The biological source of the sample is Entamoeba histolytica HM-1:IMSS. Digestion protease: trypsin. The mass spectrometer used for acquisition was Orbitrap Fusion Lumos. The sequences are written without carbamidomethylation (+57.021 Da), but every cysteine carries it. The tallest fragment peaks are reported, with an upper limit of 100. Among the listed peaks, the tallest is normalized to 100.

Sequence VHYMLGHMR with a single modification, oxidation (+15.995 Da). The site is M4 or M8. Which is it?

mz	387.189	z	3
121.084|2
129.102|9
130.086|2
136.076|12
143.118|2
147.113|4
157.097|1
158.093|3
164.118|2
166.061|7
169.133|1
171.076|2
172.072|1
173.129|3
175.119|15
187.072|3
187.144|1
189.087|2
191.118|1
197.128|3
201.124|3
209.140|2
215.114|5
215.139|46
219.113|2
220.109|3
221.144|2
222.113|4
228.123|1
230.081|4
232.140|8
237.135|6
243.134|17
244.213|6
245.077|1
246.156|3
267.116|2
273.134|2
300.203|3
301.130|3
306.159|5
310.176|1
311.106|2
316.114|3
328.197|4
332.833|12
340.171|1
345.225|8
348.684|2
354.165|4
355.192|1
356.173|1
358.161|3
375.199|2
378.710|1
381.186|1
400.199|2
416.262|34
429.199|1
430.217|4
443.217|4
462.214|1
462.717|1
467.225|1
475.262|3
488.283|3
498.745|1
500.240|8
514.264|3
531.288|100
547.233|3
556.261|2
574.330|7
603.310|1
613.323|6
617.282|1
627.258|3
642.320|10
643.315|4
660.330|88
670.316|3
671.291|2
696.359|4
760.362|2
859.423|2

The modification lies on M4, hence VHYM[Oxidation]LGHMR. M4 accounts for y2 at 306.159, y4 at 500.240 and y5 at 613.323, which M8 cannot do.

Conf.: secure
Ions assigned:
y1 175.119
immonium Y 136.076
y4 500.240
y5 613.323
b2 237.135
y2 306.159
y8+++ 354.165
y3++ 222.113
y3 443.217
y7-CH4SO++ 430.217
y6-CH4SO 696.359
y1-NH3 158.093
b4 547.233
a2 209.140
b3 400.199
y7-CH4SO 859.423
y6 760.362
precursor-H2O+++ 381.186
y7++ 462.214
Likely also present: IEDALGR/2 at m/z 387.21, with y2 232.140, b2 243.134, y3 345.225, b3 358.161, y4 416.262, b4 429.199, y5 531.288, y6 660.330